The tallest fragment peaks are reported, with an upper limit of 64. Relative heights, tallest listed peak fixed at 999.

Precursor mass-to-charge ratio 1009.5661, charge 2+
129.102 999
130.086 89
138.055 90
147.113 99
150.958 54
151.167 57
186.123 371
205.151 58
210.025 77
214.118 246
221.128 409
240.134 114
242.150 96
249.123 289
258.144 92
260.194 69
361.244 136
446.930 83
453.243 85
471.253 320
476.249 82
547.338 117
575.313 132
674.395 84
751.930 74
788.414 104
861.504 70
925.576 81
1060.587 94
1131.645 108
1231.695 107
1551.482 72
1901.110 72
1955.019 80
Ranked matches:
1) NVKEFAVVAGAAGASVSVTLK (confidence 0.90)
Mods: none
Formula: C90H152N24O28
Theoretical neutral mass: 2017.1208 Da
Observed mass: 2017.118 Da
Peak assignments:
y1	147.11
y2	260.19
y3	361.24
y5	547.34
y9	861.50
y12	1060.59
y13	1131.65
b2	214.12
b4	471.25
y1-H2O	129.10
y1-NH3	130.09
b4-H2O	453.24
a2	186.12
int ASV-H2O	240.13
int ASV	258.14
int KEFA	476.25

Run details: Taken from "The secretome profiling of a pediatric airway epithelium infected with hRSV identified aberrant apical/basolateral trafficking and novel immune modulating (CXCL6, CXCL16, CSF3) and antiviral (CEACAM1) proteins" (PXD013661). The sample comes from Homo sapiens. Secretome of well-differentiated pediatric bronchial epithelial cultures was profiled after hRSV infection or mock infection. Apical and basolateral secretions were collected at 96 hours post-infection from cultures of three donors and compared by label-free proteomics. Sample details: material: well-differentiated pediatric bronchial epithelial cell culture secretome; time: 96 hours post-infection. Cleaved with trypsin. Mass spectrometer Q Exactive, fragmentation HCD.